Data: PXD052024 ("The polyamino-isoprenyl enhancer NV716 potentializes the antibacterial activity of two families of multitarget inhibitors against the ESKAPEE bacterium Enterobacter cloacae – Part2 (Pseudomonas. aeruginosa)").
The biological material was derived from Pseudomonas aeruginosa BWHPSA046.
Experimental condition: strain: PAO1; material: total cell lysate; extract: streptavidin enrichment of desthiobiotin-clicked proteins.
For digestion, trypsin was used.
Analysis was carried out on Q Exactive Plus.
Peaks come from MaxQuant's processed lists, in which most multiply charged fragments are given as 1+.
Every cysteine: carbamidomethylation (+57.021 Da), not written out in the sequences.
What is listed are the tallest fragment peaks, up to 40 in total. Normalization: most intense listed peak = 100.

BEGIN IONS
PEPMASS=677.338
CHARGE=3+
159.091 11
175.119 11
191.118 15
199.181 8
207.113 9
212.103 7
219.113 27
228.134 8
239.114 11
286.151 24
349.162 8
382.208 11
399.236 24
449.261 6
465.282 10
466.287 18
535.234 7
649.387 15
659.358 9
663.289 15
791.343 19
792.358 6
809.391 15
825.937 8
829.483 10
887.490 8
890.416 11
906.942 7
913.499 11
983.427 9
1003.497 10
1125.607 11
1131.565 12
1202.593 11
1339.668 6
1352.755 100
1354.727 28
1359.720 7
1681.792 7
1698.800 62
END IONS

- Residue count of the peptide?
  17 residues.

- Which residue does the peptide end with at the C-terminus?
  R = arginine.

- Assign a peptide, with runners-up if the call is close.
  1) FALPFDHAQLVQQACER 99%

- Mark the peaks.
  175.119 → y1
191.118 → a2
219.113 → b2
286.151 → y2-H2O
535.234 → y4
663.289 → y5
791.343 → y6
792.358 → y6 isotope
890.416 → y7
1003.497 → y8
1131.565 → y9
1202.593 → y10
1698.800 → y14